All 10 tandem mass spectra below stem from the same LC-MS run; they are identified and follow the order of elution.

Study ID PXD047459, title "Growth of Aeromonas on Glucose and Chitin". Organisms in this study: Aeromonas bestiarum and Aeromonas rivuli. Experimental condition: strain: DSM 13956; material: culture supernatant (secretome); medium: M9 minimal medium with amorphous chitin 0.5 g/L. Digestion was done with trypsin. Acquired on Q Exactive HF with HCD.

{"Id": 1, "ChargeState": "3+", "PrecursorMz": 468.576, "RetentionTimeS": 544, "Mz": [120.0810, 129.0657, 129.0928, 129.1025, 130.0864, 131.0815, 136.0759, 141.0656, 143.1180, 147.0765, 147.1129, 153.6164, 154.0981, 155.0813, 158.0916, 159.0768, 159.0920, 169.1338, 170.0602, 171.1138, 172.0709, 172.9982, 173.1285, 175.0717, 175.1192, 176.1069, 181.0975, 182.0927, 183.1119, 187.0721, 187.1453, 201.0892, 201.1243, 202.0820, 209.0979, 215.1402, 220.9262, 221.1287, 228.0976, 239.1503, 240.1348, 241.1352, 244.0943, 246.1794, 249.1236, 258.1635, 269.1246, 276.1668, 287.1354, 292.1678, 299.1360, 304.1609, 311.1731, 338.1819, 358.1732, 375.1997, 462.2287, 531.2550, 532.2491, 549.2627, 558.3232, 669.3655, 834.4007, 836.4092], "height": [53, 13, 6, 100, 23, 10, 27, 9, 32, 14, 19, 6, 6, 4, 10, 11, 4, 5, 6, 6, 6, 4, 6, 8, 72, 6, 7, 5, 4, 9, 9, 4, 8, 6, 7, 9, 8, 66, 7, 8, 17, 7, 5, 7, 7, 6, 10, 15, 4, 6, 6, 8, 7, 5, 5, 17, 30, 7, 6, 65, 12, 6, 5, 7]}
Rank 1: QKEIADGLSSAER (secure)
Monoisotopic mass: 1402.7052 Da; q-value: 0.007
Peak labels: 175.1192 y1, 549.2627 y5, 120.0810 b2-H2O²⁺, 462.2287 y4, 375.1997 y3, 240.1348 b2-NH3, 158.0916 y1-NH3, 304.1609 y2, 239.1503 b2-H2O, 531.2550 y5-H2O, 241.1352 b2-NH3+i, 244.0943 ADG internal, 834.4007 y8, 358.1732 y3-NH3, 287.1354 y2-NH3

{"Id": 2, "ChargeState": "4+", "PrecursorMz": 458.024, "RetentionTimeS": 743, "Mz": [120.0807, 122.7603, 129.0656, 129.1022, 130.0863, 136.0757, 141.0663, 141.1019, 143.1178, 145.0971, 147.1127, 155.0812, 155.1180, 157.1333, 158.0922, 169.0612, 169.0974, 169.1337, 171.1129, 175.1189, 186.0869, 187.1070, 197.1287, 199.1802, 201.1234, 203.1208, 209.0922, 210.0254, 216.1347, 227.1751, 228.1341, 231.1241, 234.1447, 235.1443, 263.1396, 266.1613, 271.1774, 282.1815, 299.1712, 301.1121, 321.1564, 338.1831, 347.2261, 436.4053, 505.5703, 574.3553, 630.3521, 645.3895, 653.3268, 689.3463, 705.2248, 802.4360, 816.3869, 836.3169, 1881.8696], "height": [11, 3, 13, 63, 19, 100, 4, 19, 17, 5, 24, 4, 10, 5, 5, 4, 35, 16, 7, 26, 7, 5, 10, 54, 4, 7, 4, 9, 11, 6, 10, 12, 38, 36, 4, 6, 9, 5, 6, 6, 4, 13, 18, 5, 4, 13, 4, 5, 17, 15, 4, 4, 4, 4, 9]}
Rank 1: KHQKPVPALGQAGGIISK (probable)
Monoisotopic mass: 1828.0683 Da; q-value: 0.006
Peak labels: 129.1022 y1-H2O, 234.1447 y2, 147.1127 y1, 130.0863 y1-NH3, 347.2261 y3, 574.3553 y6, 216.1347 y2-H2O, 266.1613 b2, 645.3895 y7

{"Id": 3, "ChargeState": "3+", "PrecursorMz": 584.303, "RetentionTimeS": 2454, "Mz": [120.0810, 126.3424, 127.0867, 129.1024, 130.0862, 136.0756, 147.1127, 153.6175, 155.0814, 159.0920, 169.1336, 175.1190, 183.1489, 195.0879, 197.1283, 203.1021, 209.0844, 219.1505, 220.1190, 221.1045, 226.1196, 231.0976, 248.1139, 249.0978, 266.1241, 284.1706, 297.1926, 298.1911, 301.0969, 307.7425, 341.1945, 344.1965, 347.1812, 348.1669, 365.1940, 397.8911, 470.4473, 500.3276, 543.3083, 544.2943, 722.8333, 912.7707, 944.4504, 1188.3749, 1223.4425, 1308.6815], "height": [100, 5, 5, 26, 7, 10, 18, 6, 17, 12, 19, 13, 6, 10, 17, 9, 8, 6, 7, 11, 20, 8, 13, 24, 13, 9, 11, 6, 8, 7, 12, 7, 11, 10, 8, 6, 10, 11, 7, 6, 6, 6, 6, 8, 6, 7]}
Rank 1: QHVPVFVTEEMIGHK (probable)
Monoisotopic mass: 1749.8872 Da; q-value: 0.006
Peak labels: 120.0810 immonium F, 129.1024 y1-H2O, 249.0978 b2-NH3, 169.1336 VP-CO internal, 147.1127 y1, 197.1283 VP internal, 248.1139 b2-H2O, 266.1241 b2, 341.1945 y3, 347.1812 b3-H2O, 348.1669 b3-NH3, 195.0879 GH internal, 284.1706 y2, 203.1021 TE-CO internal, 365.1940 b3, 231.0976 TE internal, 543.3083 b5-H2O, 344.1965 PVF internal, 130.0862 y1-NH3, 944.4504 y8, 544.2943 b5-NH3

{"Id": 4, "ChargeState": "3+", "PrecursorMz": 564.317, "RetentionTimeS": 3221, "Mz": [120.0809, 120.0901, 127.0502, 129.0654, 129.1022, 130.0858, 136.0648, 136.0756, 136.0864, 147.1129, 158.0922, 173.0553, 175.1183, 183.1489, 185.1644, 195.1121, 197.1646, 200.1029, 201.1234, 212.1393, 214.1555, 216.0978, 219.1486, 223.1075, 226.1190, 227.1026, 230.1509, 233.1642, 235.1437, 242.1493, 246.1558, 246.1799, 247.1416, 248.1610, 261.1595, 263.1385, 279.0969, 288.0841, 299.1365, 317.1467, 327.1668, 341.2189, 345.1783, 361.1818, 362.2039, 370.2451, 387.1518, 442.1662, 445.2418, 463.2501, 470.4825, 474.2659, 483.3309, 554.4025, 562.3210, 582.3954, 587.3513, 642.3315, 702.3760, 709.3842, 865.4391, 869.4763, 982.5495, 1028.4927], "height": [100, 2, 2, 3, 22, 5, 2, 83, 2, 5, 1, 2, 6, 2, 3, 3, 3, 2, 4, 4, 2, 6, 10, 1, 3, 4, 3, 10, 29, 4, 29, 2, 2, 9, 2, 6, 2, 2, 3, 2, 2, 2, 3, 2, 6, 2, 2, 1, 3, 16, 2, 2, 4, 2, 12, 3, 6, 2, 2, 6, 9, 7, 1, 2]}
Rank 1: KIQIVGDDLFVTNTK (secure)
Monoisotopic mass: 1689.9301 Da; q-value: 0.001
Peak labels: 120.0809 immonium F, 129.1022 y1-H2O, 463.2501 y4, 562.3210 y5, 233.1642 b4-H2O²⁺, 248.1610 y2, 869.4763 b8, 362.2039 y3, 709.3842 y6, 216.0978 TN internal, 147.1129 y1, 130.0858 y1-NH3, 201.1234 VT internal, 483.3309 b4, 242.1493 IQ internal, 299.1365 TNT-H2O internal, 230.1509 y2-H2O, 345.1783 y3-NH3, 445.2418 y4-H2O, 582.3954 b5, 173.0553 GD internal, 387.1518 VGDD internal, 288.0841 GDD internal, 370.2451 b3, 317.1467 TNT internal, 261.1595 LF internal, 341.2189 QIV internal, 214.1555 IQ-CO internal, 554.4025 a5, 982.5495 b9
Likely interfering peptide: VYYDLLDAR (2+), giving 175.1183 y1, 246.1558 y2, 263.1385 b2, 361.1818 y3, 474.2659 y4, 587.3513 y5, 702.3760 y6, 865.4391 y7

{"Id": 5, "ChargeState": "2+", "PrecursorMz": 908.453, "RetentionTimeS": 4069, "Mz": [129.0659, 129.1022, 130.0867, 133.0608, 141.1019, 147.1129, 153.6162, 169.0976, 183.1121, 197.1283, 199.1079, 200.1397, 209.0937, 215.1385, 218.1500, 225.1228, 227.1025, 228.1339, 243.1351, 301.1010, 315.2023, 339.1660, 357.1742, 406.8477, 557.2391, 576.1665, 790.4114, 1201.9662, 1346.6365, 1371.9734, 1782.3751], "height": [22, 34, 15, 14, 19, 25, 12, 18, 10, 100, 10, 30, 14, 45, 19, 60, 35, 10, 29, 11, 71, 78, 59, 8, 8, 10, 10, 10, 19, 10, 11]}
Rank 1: EINLPEMQAGSSIMPAK (probable)
Monoisotopic mass: 1814.8907 Da; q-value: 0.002
Peak labels: 339.1660 b3-H2O, 315.2023 y3, 225.1228 b2-H2O, 357.1742 b3, 215.1385 a2, 227.1025 PE internal, 129.1022 y1-H2O, 200.1397 y2-H2O, 243.1351 b2, 147.1129 y1, 129.0659 AG internal, 1346.6365 y13, 141.1019 PA-CO internal, 218.1500 y2, 169.0976 PA internal, 130.0867 y1-NH3, 209.0937 PE-H2O internal, 199.1079 PE-CO internal, 790.4114 y8, 228.1339 IN internal, 557.2391 PEMQA internal

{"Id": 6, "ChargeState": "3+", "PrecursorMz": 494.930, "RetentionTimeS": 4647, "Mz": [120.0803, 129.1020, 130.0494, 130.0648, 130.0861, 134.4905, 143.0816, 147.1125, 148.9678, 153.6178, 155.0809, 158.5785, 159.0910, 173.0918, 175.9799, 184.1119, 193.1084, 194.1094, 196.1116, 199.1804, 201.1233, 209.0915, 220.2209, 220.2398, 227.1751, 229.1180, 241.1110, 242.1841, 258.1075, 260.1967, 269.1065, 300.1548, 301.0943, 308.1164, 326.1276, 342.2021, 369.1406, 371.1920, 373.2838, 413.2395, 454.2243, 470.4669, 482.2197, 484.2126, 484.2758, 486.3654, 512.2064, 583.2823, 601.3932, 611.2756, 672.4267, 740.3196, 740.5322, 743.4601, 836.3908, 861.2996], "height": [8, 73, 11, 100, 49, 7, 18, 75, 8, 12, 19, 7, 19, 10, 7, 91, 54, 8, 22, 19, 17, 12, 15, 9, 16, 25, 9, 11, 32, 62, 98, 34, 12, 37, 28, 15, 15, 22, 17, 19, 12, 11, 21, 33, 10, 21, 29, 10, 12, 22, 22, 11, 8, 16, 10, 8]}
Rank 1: HMGWVEAADLIIK (secure)
Monoisotopic mass: 1481.7701 Da; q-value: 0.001
Peak labels: 269.1065 b2, 147.1125 y1, 129.1020 y1-H2O, 260.1967 y2, 130.0861 y1-NH3, 308.1164 b3-H2O, 300.1548 VEA internal, 484.2126 a4, 258.1075 AAD internal, 512.2064 b4, 326.1276 b3, 371.1920 VEAA internal, 611.2756 b5, 672.4267 y6, 486.3654 y4, 413.2395 ADLI internal, 159.0910 immonium W, 373.2838 y3, 743.4601 y7, 342.2021 DLI internal, 601.3932 y5, 740.3196 b6, 242.1841 y2-H2O, 583.2823 a5, 241.1110 a2

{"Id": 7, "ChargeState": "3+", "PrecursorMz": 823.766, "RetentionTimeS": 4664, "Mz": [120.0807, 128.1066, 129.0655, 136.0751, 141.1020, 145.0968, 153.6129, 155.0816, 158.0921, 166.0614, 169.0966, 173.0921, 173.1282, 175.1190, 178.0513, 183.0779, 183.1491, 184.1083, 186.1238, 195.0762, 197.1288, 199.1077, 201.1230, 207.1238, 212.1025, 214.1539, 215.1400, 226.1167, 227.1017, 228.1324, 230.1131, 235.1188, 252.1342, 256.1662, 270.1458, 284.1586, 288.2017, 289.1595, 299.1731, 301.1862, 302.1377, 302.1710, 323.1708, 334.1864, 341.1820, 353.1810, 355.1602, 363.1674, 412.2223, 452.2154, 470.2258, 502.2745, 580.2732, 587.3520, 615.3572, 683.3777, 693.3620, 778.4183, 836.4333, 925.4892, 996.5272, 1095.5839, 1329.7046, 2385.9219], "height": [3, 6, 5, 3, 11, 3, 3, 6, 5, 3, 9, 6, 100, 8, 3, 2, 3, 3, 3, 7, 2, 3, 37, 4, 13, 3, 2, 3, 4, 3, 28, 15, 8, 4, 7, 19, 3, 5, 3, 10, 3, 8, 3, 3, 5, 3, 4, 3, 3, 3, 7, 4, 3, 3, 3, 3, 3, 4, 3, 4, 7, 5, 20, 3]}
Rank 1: SLTQPATAEAGLPHVAFYLNVNR (secure)
Monoisotopic mass: 2468.2812 Da; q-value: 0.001
Peak labels: 173.1282 a2, 201.1230 b2, 230.1131 TQ internal, 1329.7046 y11, 284.1586 b3-H2O, 235.1188 PH internal, 212.1025 TQ-H2O internal, 141.1020 PA-CO internal, 169.0966 PA internal, 175.1190 y1, 252.1342 PAT-H2O internal, 302.1710 b3, 470.2258 PATAE internal, 270.1458 PAT internal, 996.5272 y8, 173.0921 AT internal, 155.0816 AT-H2O internal, 129.0655 AG internal, 341.1820 PATA internal, 289.1595 y2, 158.0921 y1-NH3, 925.4892 y7, 207.1238 PH-CO internal, 502.2745 y4, 778.4183 y6, 412.2223 b4-H2O, 226.1167 QP internal, 228.1324 LN internal, 136.0751 immonium Y, 120.0807 immonium F, 615.3572 y5, 334.1864 PHV internal, 145.0968 AT-CO internal, 215.1400 LT internal, 197.1288 LT-H2O internal

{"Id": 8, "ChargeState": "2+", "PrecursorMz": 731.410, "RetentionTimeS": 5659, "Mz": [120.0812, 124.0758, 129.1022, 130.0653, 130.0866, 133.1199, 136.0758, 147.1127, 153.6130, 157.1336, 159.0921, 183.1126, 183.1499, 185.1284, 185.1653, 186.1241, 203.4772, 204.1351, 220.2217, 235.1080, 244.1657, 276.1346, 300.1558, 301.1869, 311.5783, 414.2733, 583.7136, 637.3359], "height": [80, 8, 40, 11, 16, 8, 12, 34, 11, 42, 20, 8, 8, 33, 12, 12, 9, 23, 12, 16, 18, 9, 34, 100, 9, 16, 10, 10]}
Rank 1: LADFGAFVNILPGK (probable)
Monoisotopic mass: 1460.8028 Da; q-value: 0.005
Peak labels: 301.1869 y3, 120.0812 immonium F, 157.1336 a2, 129.1022 y1-H2O, 147.1127 y1, 300.1558 b3, 185.1284 b2, 204.1351 y2, 130.0866 y1-NH3, 414.2733 y4, 186.1241 y2-H2O, 276.1346 FGA internal

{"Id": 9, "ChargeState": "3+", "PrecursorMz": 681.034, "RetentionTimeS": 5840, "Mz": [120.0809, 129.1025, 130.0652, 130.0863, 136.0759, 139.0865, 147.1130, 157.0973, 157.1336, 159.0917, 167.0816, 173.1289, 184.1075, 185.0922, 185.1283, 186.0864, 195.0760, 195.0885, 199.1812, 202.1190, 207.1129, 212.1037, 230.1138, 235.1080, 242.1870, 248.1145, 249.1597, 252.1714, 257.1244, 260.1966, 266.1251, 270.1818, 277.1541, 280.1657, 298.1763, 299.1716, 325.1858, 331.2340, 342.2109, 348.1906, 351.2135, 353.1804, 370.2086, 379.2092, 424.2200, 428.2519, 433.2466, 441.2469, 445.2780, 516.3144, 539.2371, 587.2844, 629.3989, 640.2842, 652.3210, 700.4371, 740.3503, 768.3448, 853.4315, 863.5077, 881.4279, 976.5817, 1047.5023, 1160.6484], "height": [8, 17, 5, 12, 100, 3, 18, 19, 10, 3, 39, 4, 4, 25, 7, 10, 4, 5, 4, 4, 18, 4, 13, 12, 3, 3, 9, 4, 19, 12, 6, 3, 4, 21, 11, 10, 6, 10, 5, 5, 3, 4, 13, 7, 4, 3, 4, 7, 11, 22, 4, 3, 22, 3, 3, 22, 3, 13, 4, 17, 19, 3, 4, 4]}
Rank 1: TQSWHGAIPSLYAIANALK (secure)
Monoisotopic mass: 2040.0793 Da; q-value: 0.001
Peak labels: 136.0759 immonium Y, 167.0816 PS-H2O internal, 185.0922 PS internal, 700.4371 y7, 629.3989 y6, 516.3144 y5, 280.1657 IPS-H2O internal, 881.4279 b8, 157.0973 PS-CO internal, 257.1244 ANA internal, 147.1130 y1, 207.1129 YA-CO internal, 863.5077 y8, 129.1025 y1-H2O, 230.1138 b2, 768.3448 b7, 370.2086 AIAN internal, 260.1966 y2, 235.1080 YA internal, 130.0863 y1-NH3, 445.2780 y4, 298.1763 IPS internal, 157.1336 AI-CO internal, 331.2340 y3, 186.0864 AN internal, 299.1716 IAN internal, 249.1597 LY-CO internal, 379.2092 HGAI internal, 185.1283 AI internal, 266.1251 HGA internal, 348.1906 LYA internal, 195.0885 HG internal, 342.2109 y7-NH3²⁺, 853.4315 a8, 277.1541 LY internal, 1047.5023 b10-H2O, 202.1190 a2, 539.2371 QSWH internal, 212.1037 b2-H2O, 740.3503 a7, 159.0917 immonium W, 242.1870 y2-H2O, 976.5817 y9, 640.2842 b5, 428.2519 y4-NH3

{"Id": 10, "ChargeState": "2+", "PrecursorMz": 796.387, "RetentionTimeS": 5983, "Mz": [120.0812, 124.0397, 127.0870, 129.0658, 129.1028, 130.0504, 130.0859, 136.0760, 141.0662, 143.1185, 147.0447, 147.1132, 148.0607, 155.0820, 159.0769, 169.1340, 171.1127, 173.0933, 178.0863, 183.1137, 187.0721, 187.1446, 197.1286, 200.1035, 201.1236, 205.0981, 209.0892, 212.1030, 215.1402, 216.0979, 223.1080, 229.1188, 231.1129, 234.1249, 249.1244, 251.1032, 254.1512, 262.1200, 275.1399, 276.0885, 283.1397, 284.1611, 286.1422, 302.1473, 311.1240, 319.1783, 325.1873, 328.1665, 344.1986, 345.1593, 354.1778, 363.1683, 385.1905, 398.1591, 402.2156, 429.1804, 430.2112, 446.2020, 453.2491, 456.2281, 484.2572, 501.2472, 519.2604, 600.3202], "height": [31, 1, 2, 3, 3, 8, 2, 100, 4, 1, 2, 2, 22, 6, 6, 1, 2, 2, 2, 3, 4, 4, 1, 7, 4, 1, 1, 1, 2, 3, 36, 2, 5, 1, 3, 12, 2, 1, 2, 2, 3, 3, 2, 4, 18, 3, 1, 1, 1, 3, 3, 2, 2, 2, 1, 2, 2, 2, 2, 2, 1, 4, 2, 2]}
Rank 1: AGAFTAVTNFTLSYE (probable)
Monoisotopic mass: 1590.7566 Da; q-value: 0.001
Peak labels: 136.0760 immonium Y, 223.1080 SY-CO internal, 120.0812 immonium F, 148.0607 y1, 311.1240 y2, 251.1032 SY internal, 130.0504 y1-H2O, 200.1035 b3, 155.0820 TA-H2O internal, 231.1129 FT-H2O internal, 201.1236 VT internal, 501.2472 b6-H2O, 187.1446 TL-CO internal, 216.0979 TN internal, 129.0658 b2, 345.1593 TNF-H2O internal, 249.1244 FT internal, 183.1137 VT-H2O internal, 173.0933 TA internal, 215.1402 TL internal, 430.2112 b5-H2O, 600.3202 b7-H2O, 363.1683 TNF internal, 398.1591 y3, 519.2604 b6, 171.1127 AV internal, 262.1200 NF internal, 197.1286 TL-H2O internal, 143.1185 AV-CO internal, 234.1249 NF-CO internal